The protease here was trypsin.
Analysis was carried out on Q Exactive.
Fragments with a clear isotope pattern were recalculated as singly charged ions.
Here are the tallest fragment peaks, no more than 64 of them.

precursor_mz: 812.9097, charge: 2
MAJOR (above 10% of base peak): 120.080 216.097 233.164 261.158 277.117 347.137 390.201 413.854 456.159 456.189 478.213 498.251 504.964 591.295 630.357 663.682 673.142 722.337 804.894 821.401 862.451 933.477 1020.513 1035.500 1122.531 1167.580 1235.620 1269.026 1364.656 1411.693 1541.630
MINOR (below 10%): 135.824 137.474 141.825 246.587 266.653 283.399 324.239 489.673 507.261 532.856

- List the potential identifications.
  IFEISDVVMLDESK
Conf.: very strong
Close rivals: none close

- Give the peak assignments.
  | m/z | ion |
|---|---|
| 120.080 | immonium F |
| 233.164 | a(2) |
| 261.158 | b(2) |
| 277.117 | int FE |
| 390.201 | b(3) |
| 478.213 | y(4) |
| 591.295 | y(5) |
| 722.337 | y(6) |
| 821.401 | y(7) |
| 1035.500 | y(9) |
| 1122.531 | y(10) |
| 1235.620 | y(11) |
| 1364.656 | y(12) |

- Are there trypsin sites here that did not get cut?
  None present.

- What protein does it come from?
  Phenylalanine--tRNA ligase beta subunit, cytoplasmic (At1g72550, Q9SGE9), residues 474 to 487 (not unique: other genes encoding it, 1).